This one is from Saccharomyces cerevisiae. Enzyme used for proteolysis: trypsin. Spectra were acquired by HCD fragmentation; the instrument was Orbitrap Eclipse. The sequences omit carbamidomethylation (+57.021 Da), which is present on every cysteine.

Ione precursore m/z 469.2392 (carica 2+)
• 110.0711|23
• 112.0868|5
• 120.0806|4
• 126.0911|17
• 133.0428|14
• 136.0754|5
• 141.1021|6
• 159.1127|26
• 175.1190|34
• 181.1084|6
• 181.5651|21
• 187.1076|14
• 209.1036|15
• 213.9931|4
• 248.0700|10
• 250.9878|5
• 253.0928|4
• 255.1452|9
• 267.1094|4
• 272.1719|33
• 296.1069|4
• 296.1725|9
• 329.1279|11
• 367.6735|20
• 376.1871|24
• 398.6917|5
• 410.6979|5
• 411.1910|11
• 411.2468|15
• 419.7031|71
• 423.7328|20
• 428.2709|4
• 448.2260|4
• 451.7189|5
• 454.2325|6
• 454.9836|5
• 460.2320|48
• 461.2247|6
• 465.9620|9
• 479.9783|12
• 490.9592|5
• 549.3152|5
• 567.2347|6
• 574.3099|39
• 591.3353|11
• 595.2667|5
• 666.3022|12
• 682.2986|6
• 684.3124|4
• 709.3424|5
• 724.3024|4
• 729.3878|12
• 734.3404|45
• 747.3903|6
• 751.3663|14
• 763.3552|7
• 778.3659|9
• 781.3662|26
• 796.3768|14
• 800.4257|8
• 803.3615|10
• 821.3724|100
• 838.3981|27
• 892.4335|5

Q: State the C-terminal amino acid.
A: Residue: arginine (R).

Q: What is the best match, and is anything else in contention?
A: VSCYRPR
How sure: almost certain, 99%

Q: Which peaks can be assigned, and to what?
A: 175.1190 y1, 272.1719 y2, 428.2709 y3, 591.3353 y4, 296.1725 y4++, 751.3663 y5, 376.1871 y5++, 838.3981 y6, 419.7031 y6++, 187.1076 b2, 666.3022 b5, 763.3552 b6, 255.1452 y2-NH3, 411.2468 y3-NH3, 574.3099 y4-NH3, 734.3404 y5-NH3, 367.6735 y5-NH3++, 821.3724 y6-NH3, 410.6979 y6-H2O++, 411.1910 y6-NH3++, 329.1279 b3-H2O, 159.1127 a2, 460.2320 prec-H2O++, 248.0700 int SC, 567.2347 int SCYR, 112.0868 R-NH3 immonium, 133.0428 C(cam) immonium, 136.0754 Y immonium

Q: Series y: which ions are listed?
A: y1, y2, y3, y4, y5 and y6.

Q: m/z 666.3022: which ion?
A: The peak at m/z 666.3022 is the ion b5, which here means the first 5 residues (VSCYR), charge 1+.